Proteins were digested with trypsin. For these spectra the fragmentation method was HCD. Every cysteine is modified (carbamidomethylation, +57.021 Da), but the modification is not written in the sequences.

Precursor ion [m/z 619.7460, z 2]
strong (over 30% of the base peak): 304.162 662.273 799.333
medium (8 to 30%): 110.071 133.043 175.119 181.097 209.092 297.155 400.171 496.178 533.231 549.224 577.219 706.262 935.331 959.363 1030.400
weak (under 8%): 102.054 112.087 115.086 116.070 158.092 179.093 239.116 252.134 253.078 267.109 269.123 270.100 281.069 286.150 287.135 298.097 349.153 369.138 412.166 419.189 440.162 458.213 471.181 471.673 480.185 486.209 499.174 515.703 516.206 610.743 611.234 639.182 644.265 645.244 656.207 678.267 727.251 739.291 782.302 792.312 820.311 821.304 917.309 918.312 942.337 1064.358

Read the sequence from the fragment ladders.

Given a precursor m/z of 619.7460 and a charge of 2+, the neutral mass equals 1237.477 Da.

From a start of water plus a proton (19.018), the y ions read from the C-terminal end:
y1 175.119: +156.101 = R
y2 304.162: +129.043 = E
y3 419.189: +115.027 = D
y4 533.231: +114.042 = N
y5 662.273: +129.042 = E
y6 799.333: +137.060 = H
y7 959.363: +160.030 = C(+57.02)
y8 1030.400: +71.037 = A
Difference between MH+ and the last y ion: 208.08 = a gap consistent with A + H

Stepping through the b ions from the N-terminus, beginning from a proton (1.007):
b2 209.092: +208.085 = a gap consistent with A + H
b4 440.162: +231.070 = a gap consistent with A + C(+57.02)
b5 577.219: +137.057 = H
b6 706.262: +129.043 = E
b7 820.311: +114.049 = N
b8 935.331: +115.020 = D
MH+ minus water minus the last b ion: 285.14 = a gap consistent with E + R, or V + W

Combined: (208.085 Da)ACHENDER. These steps give only the mass of each gap.

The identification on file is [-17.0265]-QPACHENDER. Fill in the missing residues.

Gap 208.085 -> [-17.0265]-QP (208.085)
Calculated mass 1237.478 Da; observed 1237.477 Da.

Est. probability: 0.99
Annotation: 175.12 y1, 304.16 y2, 419.19 y3, 533.23 y4, 662.27 y5, 799.33 y6, 400.17 y6++, 959.36 y7, 480.19 y7++, 1030.40 y8, 515.70 y8++, 209.09 b2, 440.16 b4, 577.22 b5, 706.26 b6, 820.31 b7, 935.33 b8, 158.09 y1-NH3, 286.15 y2-H2O, 287.14 y2-NH3, 516.21 y4-NH3, 644.27 y5-H2O, 645.24 y5-NH3, 782.30 y6-NH3, 942.34 y7-NH3, 471.18 y7-H2O++, 471.67 y7-NH3++, 918.31 b8-NH3, 181.10 a2, 252.13 a3, 412.17 a4, 549.22 a5, 678.27 a6, 792.31 a7, 610.74 parent-H2O++, 611.23 parent-NH3++, 239.12 int(HE-CO), 267.11 int(HE), 270.10 int(CH-CO), 298.10 int(CH), 496.18 int(HEND), 102.05 immonium E, 110.07 immonium H, 112.09 immonium R-NH3, 133.04 immonium C(cam)